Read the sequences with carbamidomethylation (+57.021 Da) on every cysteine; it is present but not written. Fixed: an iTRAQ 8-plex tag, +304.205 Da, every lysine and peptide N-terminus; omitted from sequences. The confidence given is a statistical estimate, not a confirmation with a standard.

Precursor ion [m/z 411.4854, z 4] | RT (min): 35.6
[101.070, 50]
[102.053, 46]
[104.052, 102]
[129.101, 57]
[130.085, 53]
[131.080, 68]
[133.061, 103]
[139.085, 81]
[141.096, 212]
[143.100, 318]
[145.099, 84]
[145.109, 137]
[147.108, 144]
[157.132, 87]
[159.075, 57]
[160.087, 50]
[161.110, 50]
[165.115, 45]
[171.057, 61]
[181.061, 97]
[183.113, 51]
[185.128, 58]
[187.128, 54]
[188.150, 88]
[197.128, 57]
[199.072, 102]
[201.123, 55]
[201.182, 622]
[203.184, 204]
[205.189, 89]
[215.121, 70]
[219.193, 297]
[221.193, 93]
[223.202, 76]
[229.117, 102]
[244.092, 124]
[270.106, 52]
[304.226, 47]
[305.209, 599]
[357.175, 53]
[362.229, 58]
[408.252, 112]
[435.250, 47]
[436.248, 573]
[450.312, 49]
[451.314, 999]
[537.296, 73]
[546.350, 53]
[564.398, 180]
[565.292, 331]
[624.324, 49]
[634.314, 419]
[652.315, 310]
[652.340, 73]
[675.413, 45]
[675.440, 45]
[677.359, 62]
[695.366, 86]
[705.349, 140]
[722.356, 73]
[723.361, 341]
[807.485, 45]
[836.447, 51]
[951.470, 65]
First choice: MESALDQLK - confident, 99%
PTMs: only the fixed ones
Monoisotopic mass: 1641.9221 Da
Explained intensity: 58%
Cleavages seen: 8 of 8
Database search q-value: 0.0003
Measured neutral mass: 1641.912 Da
Marked peaks: 451.314: y1, 305.209: cleaved tag, 436.248: b1, 634.314: b3-H2O, 723.361: b4, 565.292: b2, 652.315: b3, 564.398: y2, 705.349: b4-H2O, 244.092: internal DQ, 408.252: a1, 229.117: internal LD, 104.052: immonium M, 157.132: internal AL-CO, 695.366: a4, 537.296: a2, 131.080: internal SA-CO, 951.470: b6, 185.128: internal AL, 159.075: internal SA, 201.123: internal LD-CO, 357.175: internal LDQ, 836.447: b5, 101.070: immonium Q, 624.324: a3, 102.053: immonium E, 675.440: y3-NH3, 807.485: y4

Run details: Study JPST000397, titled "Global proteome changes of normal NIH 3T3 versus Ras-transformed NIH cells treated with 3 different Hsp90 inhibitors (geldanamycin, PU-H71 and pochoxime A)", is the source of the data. The sample was taken from Mus musculus. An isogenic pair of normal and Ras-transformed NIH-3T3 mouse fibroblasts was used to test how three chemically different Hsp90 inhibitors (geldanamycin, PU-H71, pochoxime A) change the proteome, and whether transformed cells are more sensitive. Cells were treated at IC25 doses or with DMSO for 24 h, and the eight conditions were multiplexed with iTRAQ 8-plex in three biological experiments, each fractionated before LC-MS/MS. Sample conditions: material: cultured fibroblast cells; time: 24 h treatment; medium: DMEM with 10% fetal bovine serum; mixed in run: normal NIH-3T3 and Ras-transformed NIH-3T3 cells treated with vehicle (DMSO), geldanamycin, PU-H71 or pochoxime A. The peptides result from digestion with trypsin. Spectrometer: TripleTOF 5600.